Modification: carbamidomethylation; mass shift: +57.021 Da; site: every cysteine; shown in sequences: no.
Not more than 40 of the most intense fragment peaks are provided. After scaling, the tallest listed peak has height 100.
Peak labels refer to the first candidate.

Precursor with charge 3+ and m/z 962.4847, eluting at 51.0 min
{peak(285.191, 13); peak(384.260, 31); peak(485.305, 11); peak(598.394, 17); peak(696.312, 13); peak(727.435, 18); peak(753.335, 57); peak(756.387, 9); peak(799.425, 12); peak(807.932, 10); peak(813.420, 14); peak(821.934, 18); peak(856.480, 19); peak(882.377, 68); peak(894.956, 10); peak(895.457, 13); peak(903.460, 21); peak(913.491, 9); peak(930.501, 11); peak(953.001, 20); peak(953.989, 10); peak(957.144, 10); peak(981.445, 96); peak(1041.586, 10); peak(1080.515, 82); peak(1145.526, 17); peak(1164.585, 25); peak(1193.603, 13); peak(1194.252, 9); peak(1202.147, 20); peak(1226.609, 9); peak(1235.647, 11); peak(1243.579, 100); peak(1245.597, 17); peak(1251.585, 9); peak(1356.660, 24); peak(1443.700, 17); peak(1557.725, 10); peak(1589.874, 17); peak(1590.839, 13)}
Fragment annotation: 285.191 b3, 384.260 b4, 485.305 b5, 598.394 b6, 696.312 y5, 727.435 b7, 753.335 y6, 756.387 b15-H2O++, 813.420 b16-NH3++, 821.934 b16++, 856.480 b8, 882.377 y7, 894.956 b17-NH3++, 895.457 b17-NH3++ isotope, 903.460 b17++, 913.491 b9, 953.001 b18++, 981.445 y8, 1041.586 b10, 1080.515 y9, 1243.579 y10, 1251.585 y22++, 1356.660 y11, 1443.700 y12, 1557.725 y13
Leading candidate: KGVVTLEEGKSAENSLYVVEGMQFDR
Confidence: 0.99
Modified residues: none
Molecular formula: C125H201N33O43S
Precursor error: +1.6 ppm
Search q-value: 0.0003

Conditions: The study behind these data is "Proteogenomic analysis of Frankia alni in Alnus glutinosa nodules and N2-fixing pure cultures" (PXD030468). The sample: organism: Frankia alni; strain: ACN14a. The enzyme used for digestion was trypsin. These spectra were measured on Q Exactive HF.